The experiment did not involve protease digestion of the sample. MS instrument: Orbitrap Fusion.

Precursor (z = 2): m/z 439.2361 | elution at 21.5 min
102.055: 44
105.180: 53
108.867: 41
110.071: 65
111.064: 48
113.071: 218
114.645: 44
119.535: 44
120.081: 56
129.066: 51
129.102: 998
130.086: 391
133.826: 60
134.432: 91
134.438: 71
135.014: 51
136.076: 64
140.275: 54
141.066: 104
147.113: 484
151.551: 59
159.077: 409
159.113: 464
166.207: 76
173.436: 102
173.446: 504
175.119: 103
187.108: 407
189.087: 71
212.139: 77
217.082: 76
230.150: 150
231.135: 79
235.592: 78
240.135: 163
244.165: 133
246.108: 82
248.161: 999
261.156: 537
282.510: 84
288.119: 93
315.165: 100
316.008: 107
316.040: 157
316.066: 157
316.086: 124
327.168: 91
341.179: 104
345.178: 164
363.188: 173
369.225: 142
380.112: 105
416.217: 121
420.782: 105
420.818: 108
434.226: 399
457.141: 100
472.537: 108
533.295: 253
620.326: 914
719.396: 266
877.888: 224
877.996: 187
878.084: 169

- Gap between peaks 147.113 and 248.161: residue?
  Gap: 101.048 | Match: threonine (T) | Residue mass: 101.048

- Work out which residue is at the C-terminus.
  K (lysine).

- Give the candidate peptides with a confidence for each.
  {"GTVSVADTK": "99%"}

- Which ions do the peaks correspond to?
  * 147.11 = y1+
* 248.16 = y2+
* 363.19 = y3+
* 434.23 = y4+
* 533.30 = y5+
* 620.33 = y6+
* 719.40 = y7+
* 159.08 = b2+
* 345.18 = b4+
* 129.10 = y1-H2O+
* 130.09 = y1-NH3+
* 231.14 = y2-NH3+
* 416.22 = y4-H2O+
* 141.07 = b2-H2O+
* 240.14 = b3-H2O+
* 327.17 = b4-H2O+
* 230.15 = a3+
* 159.11 = internal VS-CO
* 187.11 = internal VS
* 189.09 = internal DT-CO
* 217.08 = internal DT
* 288.12 = internal ADT

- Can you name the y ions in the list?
  y1, y2, y3, y4, y5, y6 and y7.

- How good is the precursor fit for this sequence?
  The deviation from the calculated m/z of 439.2349 is +2.7 ppm.